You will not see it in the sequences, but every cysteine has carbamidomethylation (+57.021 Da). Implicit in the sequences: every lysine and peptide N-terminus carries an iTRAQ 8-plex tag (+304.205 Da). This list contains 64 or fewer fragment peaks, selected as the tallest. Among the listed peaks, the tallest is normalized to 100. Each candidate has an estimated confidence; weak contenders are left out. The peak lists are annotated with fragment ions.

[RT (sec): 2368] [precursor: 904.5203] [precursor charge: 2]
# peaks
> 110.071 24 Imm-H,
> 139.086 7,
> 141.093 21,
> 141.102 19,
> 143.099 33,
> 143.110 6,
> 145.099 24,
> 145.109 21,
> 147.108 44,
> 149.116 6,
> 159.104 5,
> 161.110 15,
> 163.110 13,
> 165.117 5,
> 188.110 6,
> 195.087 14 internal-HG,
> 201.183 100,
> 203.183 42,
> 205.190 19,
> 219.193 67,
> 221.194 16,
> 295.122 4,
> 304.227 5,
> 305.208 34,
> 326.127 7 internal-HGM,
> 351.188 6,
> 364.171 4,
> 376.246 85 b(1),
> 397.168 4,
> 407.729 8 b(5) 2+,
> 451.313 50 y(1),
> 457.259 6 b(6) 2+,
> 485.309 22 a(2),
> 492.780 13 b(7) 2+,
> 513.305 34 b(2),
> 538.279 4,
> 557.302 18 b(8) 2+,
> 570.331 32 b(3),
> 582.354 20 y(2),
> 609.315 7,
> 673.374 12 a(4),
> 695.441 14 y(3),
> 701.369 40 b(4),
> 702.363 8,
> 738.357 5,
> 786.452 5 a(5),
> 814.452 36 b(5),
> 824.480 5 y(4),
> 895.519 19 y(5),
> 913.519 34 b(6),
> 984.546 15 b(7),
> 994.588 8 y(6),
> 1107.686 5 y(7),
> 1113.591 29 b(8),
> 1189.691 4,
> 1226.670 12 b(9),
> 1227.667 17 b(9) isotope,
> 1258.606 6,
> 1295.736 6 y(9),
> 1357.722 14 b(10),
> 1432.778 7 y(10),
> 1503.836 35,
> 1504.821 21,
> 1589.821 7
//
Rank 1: AHGMIVAEIMK
How sure: secure
Other possibilities: none in contention
PTMs: only the fixed ones
Molecular formula: C66[13C]14H138N20[15N]2O20S2
Precursor mass error: -2.7 ppm
Matched intensity: 50%
Bonds covered: 10 of 10
Order not fixed by the main ion series: none

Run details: organism=Prorocentrum donghaiense. Conditions of this sample: material: cells; medium: K medium in filtered seawater (30 psu); itraq mix: 19, 22, 25 and 28 °C, two biological replicates each. Protease for the digest: trypsin. Instrument = Q Exactive; fragmentation = HCD.